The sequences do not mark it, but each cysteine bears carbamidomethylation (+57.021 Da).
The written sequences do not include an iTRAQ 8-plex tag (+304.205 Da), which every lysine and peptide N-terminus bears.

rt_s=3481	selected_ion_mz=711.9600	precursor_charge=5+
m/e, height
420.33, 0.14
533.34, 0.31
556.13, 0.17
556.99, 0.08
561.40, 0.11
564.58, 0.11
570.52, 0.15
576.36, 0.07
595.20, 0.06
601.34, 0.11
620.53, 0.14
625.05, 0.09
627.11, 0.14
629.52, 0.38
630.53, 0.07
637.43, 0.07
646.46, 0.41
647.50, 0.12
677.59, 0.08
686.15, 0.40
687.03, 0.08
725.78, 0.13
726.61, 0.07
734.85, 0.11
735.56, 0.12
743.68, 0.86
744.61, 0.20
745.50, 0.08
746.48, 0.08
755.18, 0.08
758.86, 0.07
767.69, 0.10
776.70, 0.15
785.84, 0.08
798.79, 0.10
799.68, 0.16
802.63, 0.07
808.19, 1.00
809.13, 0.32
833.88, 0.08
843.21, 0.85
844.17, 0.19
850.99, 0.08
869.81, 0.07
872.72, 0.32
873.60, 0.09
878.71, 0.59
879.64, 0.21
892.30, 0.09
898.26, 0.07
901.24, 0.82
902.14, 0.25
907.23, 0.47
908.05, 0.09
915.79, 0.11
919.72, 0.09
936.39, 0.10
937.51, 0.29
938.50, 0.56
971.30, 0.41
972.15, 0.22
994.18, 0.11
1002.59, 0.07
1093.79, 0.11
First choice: DILVGLSHLESTDAGEEDLEQQFHYHLR
Match probability: 99%
Calculated monoisotopic mass: 3554.7584 Da | Intensity explained: 57% | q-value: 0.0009 | Stretches of unproven order: V4-G5, H8-L9, E10-T12, E20-R28
Ions assigned: 420.33 (b1); 533.34 (b2); 601.34 (y14+++); 627.11 (b9++); 629.52 (y9++); 646.46 (b3); 647.50 (b3 iso1); 686.15 (y10++); 743.68 (y11++); 785.84 (b12++); 802.63 (b5); 808.19 (y12++); 843.21 (b13++); 872.72 (y6 or y13++); 878.71 (b14++); 898.26 (b15-H2O++); 901.24 (y14++); 907.23 (b15++); 915.79 (b6); 936.39 (y15++); 994.18 (y16++); 1002.59 (b7); 1093.79 (b18++)

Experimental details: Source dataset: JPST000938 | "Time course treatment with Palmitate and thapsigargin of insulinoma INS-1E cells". Species sampled: Rattus rattus. The sample: material: INS-1E insulinoma cells; strain: INS-1E. Proteolytic enzyme: trypsin. These are CID spectra acquired on LTQ Orbitrap Velos. Fragment m/z values are accurate only to about 0.5.